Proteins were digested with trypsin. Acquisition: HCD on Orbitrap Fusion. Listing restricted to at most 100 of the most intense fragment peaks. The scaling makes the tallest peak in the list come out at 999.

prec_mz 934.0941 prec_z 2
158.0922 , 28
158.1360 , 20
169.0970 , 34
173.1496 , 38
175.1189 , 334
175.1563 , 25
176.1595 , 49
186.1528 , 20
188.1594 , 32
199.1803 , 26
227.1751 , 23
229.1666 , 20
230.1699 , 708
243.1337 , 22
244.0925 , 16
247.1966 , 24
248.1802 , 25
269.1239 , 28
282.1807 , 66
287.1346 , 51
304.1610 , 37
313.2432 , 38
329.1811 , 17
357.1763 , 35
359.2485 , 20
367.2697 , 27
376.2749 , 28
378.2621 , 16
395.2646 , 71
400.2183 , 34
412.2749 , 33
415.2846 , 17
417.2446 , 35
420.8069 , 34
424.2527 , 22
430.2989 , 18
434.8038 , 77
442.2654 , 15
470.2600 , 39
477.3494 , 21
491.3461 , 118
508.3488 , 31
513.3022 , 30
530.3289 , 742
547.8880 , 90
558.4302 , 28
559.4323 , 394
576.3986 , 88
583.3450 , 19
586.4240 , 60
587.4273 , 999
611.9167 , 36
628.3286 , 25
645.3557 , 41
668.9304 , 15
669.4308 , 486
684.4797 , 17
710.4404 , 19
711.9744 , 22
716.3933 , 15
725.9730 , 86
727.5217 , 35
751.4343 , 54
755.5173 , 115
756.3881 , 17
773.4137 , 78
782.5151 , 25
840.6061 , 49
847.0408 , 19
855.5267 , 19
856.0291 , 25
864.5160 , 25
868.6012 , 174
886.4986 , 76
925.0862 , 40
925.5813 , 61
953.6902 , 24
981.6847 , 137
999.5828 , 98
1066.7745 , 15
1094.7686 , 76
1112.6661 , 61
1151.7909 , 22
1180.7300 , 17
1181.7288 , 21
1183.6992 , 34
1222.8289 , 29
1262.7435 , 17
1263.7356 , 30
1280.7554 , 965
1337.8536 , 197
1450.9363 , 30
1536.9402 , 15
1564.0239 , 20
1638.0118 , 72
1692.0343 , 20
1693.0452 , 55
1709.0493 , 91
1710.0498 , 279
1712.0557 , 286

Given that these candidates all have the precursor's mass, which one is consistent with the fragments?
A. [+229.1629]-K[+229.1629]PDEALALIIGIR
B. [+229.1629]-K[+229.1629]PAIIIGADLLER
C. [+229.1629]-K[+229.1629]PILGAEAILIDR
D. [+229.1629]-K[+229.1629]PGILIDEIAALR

Best fit: B

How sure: 99%
Fragment ions: 158.0922 -> y1-NH3, 169.0970 -> int(PA), 175.1189 -> y1, 199.1803 -> int(II-CO), 227.1751 -> int(II), 230.1699 -> whole tag, 243.1337 -> int(LE), 244.0925 -> int(GAD), 282.1807 -> int(PAI), 287.1346 -> y2-NH3, 304.1610 -> y2, 357.1763 -> int(IGAD), 395.2646 -> int(PAII), 400.2183 -> y3-NH3, 417.2446 -> y3, 508.3488 -> int(PAIII), 513.3022 -> y4-NH3, 530.3289 -> y4, 547.8880 -> b6++, 559.4323 -> a1, 576.3986 -> b7++, 583.3450 -> y11-H2O++, 587.4273 -> b1, 611.9167 -> b8++, 628.3286 -> y5-NH3, 645.3557 -> y5, 669.4308 -> b9++, 684.4797 -> b2, 716.3933 -> y6, 725.9730 -> b10++, 727.5217 -> a3, 755.5173 -> b3, 756.3881 -> y7-NH3, 773.4137 -> y7, 782.5151 -> b11++, 840.6061 -> a4, 847.0408 -> b12++, 868.6012 -> b4, 886.4986 -> y8, 925.0862 -> parent-H2O++, 925.5813 -> parent-NH3++, 953.6902 -> a5, 981.6847 -> b5, 999.5828 -> y9, 1066.7745 -> a6, 1094.7686 -> b6, 1112.6661 -> y10, 1151.7909 -> b7, 1183.6992 -> y11, 1222.8289 -> b8, 1262.7435 -> y12-H2O, 1263.7356 -> y12-NH3, 1280.7554 -> y12, 1337.8536 -> b9, 1450.9363 -> b10, 1564.0239 -> b11